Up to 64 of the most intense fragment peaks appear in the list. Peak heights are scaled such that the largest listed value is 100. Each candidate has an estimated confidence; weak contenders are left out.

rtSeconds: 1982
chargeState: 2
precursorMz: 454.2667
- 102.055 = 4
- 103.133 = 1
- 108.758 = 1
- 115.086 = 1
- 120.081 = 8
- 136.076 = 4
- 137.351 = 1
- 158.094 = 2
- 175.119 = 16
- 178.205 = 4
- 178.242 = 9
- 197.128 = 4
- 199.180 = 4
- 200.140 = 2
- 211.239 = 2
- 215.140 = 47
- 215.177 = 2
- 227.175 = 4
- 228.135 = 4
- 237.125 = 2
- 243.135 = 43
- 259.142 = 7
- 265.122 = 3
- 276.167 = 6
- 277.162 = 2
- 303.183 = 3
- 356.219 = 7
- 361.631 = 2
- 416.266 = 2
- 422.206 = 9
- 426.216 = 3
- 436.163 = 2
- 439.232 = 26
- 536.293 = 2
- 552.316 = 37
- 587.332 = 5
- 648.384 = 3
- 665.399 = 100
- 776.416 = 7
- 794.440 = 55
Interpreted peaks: 175.119: y(1) +R; 276.167: y(2) +T; 439.232: y(3) +Y; 552.316: y(4) +L; 665.399: y(5) +L; 794.440: y(6) +E; 243.135: b(2) +IE; 356.219: b(3) +L; 158.094: y(1)-NH3; 259.142: y(2)-NH3; 422.206: y(3)-NH3; 215.140: a(2); 199.180: internal-LL-CO; 227.175: internal-LL; 102.055: imm E; 136.076: imm Y
Peptide call: IELLYTR (99%)
Chemical formula: C42H70N10O12
Mass error: +1.5 ppm
Matched intensity: 83%
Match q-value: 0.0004
Stretches of unproven order: none

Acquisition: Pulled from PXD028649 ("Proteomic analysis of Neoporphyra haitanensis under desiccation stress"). Sample: Pyropia haitanensis. The study asks how the intertidal red alga Neoporphyra haitanensis responds at the protein level to desiccation and rehydration cycling. Thalli were air-dried to set relative water contents and then rehydrated. These runs compare fully hydrated thalli with thalli dried to 5% relative water content, using label-free proteomics. Recorded for this sample: material: thalli; treatment: hydrated (control). Protein digestion was performed with trypsin. Instrument: Orbitrap Fusion Lumos; fragmentation: HCD.